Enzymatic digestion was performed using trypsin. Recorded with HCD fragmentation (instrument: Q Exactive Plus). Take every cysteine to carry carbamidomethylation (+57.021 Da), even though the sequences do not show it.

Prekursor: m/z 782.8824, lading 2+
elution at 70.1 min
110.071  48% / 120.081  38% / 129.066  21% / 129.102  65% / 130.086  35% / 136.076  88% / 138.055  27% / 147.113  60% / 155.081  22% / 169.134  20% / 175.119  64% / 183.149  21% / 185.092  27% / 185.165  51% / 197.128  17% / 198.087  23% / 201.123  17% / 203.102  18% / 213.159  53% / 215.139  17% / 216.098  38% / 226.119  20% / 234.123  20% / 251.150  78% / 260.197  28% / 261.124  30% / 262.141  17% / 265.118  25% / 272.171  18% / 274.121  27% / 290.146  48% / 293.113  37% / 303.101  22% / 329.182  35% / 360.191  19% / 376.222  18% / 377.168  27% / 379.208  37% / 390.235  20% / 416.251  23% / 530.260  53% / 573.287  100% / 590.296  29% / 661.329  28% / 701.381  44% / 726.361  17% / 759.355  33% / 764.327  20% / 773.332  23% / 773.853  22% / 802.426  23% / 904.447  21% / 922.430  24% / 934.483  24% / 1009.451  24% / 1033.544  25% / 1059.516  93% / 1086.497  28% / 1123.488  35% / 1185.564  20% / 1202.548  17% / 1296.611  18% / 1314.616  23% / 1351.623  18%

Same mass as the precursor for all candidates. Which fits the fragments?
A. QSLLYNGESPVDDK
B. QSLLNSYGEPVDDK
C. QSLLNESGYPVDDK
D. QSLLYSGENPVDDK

Candidate B.

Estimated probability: 99%
Identified fragments:
m/z 147.113: y1
m/z 262.141: y2
m/z 377.168: y3
m/z 573.287: y5
m/z 759.355: y7
m/z 922.430: y8
m/z 1009.451: y9
m/z 1123.488: y10
m/z 216.098: b2
m/z 329.182: b3
m/z 129.102: y1-H2O
m/z 130.086: y1-NH3
m/z 198.087: b2-H2O
m/z 136.076: imm Y